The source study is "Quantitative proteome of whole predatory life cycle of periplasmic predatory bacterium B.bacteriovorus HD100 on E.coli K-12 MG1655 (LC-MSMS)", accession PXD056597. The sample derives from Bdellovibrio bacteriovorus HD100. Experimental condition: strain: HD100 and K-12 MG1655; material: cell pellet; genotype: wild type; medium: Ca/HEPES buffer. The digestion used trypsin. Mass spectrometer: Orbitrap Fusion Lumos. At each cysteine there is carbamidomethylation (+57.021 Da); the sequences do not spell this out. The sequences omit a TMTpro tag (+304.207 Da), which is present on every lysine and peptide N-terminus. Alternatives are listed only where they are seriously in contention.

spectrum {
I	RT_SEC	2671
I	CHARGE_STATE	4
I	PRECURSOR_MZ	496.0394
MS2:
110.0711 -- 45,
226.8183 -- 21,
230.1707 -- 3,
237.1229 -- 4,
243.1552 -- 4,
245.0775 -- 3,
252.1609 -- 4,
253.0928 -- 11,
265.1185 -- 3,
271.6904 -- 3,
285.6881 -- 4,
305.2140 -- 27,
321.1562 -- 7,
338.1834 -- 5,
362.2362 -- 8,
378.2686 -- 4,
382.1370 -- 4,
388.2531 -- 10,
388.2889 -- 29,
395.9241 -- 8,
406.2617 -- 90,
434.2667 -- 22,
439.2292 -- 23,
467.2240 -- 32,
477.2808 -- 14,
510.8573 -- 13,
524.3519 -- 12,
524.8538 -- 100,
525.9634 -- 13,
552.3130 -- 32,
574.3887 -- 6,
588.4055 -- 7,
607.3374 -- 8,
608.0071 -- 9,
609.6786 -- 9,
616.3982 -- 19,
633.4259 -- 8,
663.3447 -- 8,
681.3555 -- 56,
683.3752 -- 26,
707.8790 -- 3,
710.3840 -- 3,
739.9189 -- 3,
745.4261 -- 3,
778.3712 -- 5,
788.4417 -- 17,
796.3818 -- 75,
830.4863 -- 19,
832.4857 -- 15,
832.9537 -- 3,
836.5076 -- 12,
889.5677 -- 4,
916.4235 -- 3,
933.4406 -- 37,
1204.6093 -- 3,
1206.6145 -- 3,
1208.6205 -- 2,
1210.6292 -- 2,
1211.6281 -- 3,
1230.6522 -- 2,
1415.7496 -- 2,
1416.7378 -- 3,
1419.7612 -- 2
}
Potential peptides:
- TPIKHDEITYR [confident, 99%]
Modifications: only the fixed ones
Calculated monoisotopic mass: 1980.1290 Da
Precursor mass error: -0.2 ppm
Bond coverage: 9 of 10
Source protein: AMP-ligase (Bd3151, Q6MIK4)
Neutral mass: 1980.128 Da
Order not fixed by the main ion series: Y10-R11
Ion assignments:
Imm-H: 110.0711
int TY-CO: 237.1229
int DE: 245.0775
int HD: 253.0928
int TY: 265.1185
cleaved tag: 305.2140
y(2)-NH3: 321.1562
y(2): 338.1834
a(1): 378.2686
int HDE: 382.1370
b(5)+++: 395.9241
b(1): 406.2617
b(6)+++: 434.2667
y(3): 439.2292
y(7)++: 467.2240
b(7)+++: 477.2808
b(4)++: 524.8538
y(10)+++: 525.9634
y(4): 552.3130
a(3): 588.4055
b(3): 616.3982
y(5)-H2O: 663.3447
y(5): 681.3555
y(8)++: 683.3752
y(9)++: 739.9189
y(6)-H2O: 778.3712
y(10)++: 788.4417
y(6): 796.3818
y(7): 933.4406